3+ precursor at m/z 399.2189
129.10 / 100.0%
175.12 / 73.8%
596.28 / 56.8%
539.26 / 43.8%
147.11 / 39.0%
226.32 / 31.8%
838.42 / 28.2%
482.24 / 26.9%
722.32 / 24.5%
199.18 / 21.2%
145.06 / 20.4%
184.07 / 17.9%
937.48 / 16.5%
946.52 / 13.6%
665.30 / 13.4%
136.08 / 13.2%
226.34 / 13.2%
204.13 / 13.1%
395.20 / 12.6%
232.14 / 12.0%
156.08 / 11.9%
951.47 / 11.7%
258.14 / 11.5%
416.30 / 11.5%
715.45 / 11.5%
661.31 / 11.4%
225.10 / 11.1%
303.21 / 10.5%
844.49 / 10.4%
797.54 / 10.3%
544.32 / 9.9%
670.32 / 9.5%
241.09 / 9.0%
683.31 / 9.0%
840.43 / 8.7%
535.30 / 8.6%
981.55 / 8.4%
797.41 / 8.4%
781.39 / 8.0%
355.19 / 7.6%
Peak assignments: y(1) +K = 147.11 | y(2) +G = 204.13 | y(9) = 840.43 | y(1)-18 = 129.10 | y(7)-17(2+) = 355.19 | y(10)-18 = 951.47 | a(2) = 199.18
Putative IDs: {"IIEGGAAHKDGK": 0.90}
Modified residues: none | Share of listed intensity explained: 25% | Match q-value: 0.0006 | Observed mass: 1194.635 Da | Order not fixed by the main ion series: I1-E3, G4-D10

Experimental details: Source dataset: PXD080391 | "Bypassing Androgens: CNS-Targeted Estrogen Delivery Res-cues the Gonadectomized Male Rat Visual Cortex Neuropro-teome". Source species: Rattus norvegicus. The study asks how androgen deprivation by orchiectomy changes the visual cortex proteome of male Brown Norway rats. It also tests whether brain-targeted estradiol delivery from DHED prodrug eye drops reverses these changes. The discovery comparison is intact (naive) versus orchiectomized rats, n=5 each; a second set compares orchiectomized rats given DHED or vehicle eye drops for 21 days. Recorded for this sample: strain: Brown Norway; material: visual cortex. The sample was digested using trypsin. Instrument for these spectra: Orbitrap Exploris 480.